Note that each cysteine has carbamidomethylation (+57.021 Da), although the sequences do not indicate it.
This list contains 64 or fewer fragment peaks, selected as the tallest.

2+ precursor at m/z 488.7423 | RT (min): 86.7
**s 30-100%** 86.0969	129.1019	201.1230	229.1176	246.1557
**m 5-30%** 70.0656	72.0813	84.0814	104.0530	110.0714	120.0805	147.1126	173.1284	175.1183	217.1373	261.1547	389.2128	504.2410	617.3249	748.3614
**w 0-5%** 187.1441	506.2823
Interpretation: DLMLDGANK [0.99]
Formula: C40H69N11O15S
Theoretical neutral mass: 975.4695 Da
Error: +0.5 ppm
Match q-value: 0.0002
From protein: Arginine biosynthesis bifunctional protein ArgJ (argJ, P59612)
Species: Pseudomonas putida
Neutral mass: 975.470 Da
Order not shown by the fragments: D1-L2, G6-A7
Fragment assignments:
ion	m/z
y1 +K	147.11
y2 +N	261.15
y4 +GA	389.21
y5 +D	504.24
y6 +L	617.32
y7 +M	748.36
b2 +DL	229.12
y1-H2O	129.10
a2	201.12
imm(K-NH3)	84.08
imm(L/I)	86.10
imm(M)	104.05

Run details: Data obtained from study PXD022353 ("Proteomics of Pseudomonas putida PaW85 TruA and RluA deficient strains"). The sample is from Pseudomonas putida KT2440. Conditions of this sample: strain: PaW85 (KT2440 isogenic); material: whole cells; genotype: wild type; medium: M9 glucose + casamino acids; time: mid-log phase. The protein sample was treated with trypsin for digestion. Spectra from LTQ Orbitrap XL.